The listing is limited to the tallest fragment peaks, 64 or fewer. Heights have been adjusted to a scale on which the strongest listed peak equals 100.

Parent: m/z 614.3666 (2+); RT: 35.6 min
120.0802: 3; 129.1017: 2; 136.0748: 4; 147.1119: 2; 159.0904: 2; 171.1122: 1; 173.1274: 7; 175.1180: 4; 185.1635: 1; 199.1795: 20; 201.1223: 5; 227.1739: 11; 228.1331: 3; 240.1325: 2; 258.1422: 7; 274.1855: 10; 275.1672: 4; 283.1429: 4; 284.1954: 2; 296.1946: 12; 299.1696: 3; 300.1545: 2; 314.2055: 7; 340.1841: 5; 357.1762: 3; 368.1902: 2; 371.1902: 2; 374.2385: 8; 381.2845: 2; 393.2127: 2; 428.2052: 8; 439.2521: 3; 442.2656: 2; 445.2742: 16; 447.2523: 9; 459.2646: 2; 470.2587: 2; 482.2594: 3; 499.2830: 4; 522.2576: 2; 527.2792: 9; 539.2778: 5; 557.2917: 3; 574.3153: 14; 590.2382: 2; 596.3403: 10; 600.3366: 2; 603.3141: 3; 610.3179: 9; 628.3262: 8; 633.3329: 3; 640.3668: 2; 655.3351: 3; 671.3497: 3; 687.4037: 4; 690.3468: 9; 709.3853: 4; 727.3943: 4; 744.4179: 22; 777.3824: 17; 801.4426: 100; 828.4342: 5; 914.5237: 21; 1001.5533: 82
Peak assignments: 147.1119 is y1 | 275.1672 is y2 | 374.2385 is y3 | 445.2742 is y4 | 574.3153 is y5 | 687.4037 is y6 | 744.4179 is y7 | 801.4426 is y8 | 914.5237 is y9 | 1001.5533 is y10 | 227.1739 is b2 | 314.2055 is b3 | 129.1017 is y1-H2O | 258.1422 is y2-NH3 | 557.2917 is y5-NH3 | 727.3943 is y7-NH3 | 296.1946 is b3-H2O | 199.1795 is a2 | 171.1122 is int. LG | 173.1274 is int. LS-CO | 201.1223 is int. LS | 228.1331 is int. VQ | 299.1696 is int. AVQ | 300.1545 is int. GLE | 357.1762 is int. GGLE | 371.1902 is int. GLEA
Best hit: LLSLGGLEAVQK, high
Formula: C55H98N14O17
Error: -3.9 ppm
Source protein: Phosphoserine aminotransferase (PPAR00522_LOCUS22059, A0A7S0VRF6)
Protein positions: 284-295
Measured neutral mass: 1226.719 Da
Residues the ladder does not order: none

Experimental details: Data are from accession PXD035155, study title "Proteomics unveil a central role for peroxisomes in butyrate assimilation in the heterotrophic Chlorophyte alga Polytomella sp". This sample is of Polytomella sp. SAG 198.80 origin. The digestion used trypsin. Instrument | Q Exactive HF.